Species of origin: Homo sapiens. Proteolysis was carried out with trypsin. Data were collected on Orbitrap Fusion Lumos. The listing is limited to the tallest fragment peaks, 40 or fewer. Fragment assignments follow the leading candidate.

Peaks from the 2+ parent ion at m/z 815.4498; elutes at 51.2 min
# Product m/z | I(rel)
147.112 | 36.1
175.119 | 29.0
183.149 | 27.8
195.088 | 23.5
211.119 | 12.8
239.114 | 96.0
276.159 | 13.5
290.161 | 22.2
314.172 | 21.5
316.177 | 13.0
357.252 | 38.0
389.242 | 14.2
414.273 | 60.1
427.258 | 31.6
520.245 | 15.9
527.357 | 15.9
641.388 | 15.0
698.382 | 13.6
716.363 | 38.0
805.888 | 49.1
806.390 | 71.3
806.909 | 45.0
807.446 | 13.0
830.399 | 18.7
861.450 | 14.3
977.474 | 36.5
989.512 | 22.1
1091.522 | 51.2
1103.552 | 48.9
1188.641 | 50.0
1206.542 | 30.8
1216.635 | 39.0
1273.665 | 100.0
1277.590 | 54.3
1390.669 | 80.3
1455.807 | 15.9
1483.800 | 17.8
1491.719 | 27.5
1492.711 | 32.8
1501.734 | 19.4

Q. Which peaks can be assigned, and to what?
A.
| m/z | ion |
|---|---|
| 147.112 | y1 |
| 357.252 | y3 |
| 414.273 | y4 |
| 527.357 | y5 |
| 698.382 | b6 |
| 861.450 | b7 |
| 989.512 | b8 |
| 1103.552 | b9 |
| 1216.635 | b10 |
| 1273.665 | b11 |
| 1483.800 | b13 |
| 1188.641 | a10 |
| 1455.807 | a13 |

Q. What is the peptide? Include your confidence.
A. AVIREEYQNLGPIK
ID confidence: 0.99

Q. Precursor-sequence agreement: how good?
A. The error is -2.2 ppm, given a calculated m/z of 815.4516.

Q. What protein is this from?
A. Na(+)/dicarboxylate cotransporter 3 (SLC13A3, Q8WWT9), residues 326 to 339.

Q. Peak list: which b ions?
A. b6, b7, b8, b9, b10, b11 and b13.

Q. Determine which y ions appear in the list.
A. y1, y3, y4 and y5.